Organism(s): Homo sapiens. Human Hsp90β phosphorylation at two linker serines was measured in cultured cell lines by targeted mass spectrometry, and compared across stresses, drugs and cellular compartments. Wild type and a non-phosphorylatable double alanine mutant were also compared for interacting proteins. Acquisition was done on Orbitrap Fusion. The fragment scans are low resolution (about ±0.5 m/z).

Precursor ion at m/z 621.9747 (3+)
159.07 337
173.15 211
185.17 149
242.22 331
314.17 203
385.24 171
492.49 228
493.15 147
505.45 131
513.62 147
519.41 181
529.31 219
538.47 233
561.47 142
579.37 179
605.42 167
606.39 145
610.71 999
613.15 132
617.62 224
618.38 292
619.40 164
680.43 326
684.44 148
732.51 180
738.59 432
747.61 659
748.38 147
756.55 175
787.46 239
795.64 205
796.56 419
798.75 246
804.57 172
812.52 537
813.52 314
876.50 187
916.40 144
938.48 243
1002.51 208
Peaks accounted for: 242.22 is y2, 579.37 is y5, 680.43 is y6, 876.50 is y8, 796.56 is y14^2, 159.07 is b2, 605.42 is y11-H2O^2, 787.46 is y14-H2O^2, 804.57 is y15-H3PO4^2, 747.61 is y14-H3PO4^2 or y13^2
Putative IDs:
* SANPTR[Label:13C(6)15N(4)]PSS[Phospho]PVTSHISK[Label:13C(6)15N(2)] (70%)
* SANPTR[Label:13C(6)15N(4)]PS[Phospho]SPVTSHISK[Label:13C(6)15N(2)] (15%)
* SANPT[Phospho]R[Label:13C(6)15N(4)]PSSPVTSHISK[Label:13C(6)15N(2)] (10%)
Too few site-determining ions to place the modification firmly.
Organism: Homo sapiens